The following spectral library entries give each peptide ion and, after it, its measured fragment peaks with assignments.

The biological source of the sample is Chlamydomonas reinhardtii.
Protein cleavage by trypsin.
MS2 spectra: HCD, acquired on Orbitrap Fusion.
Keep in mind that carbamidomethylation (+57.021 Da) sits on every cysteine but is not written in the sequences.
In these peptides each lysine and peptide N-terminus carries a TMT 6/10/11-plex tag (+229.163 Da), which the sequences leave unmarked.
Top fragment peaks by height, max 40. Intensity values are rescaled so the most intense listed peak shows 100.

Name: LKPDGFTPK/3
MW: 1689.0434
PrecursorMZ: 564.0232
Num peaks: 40
133.086 9
173.471 8
230.171 25 cleaved tag
237.168 4 y2²⁺
315.260 4 a1
316.200 5
319.210 6
336.762 9
343.255 7 b1
350.760 23 b2²⁺
376.275 9 y1
456.297 5
456.800 88 b4²⁺
473.329 44 y2
485.310 6 b5²⁺
543.384 4
544.846 9
546.395 7
549.349 10
558.018 12 precursor-H2O³⁺
558.845 11 b6²⁺
574.373 9 y3
587.359 5
595.371 6
600.363 4 b7-H2O²⁺
609.371 18 b7²⁺
674.407 13 y8²⁺
700.515 6 b2
730.951 12
755.459 5
757.960 5
758.467 12
766.966 52
768.472 100
778.468 55 y5
912.595 5 b4
990.547 23 y7
1217.733 6 b7
1381.829 5
1382.813 4
Conf.: 99%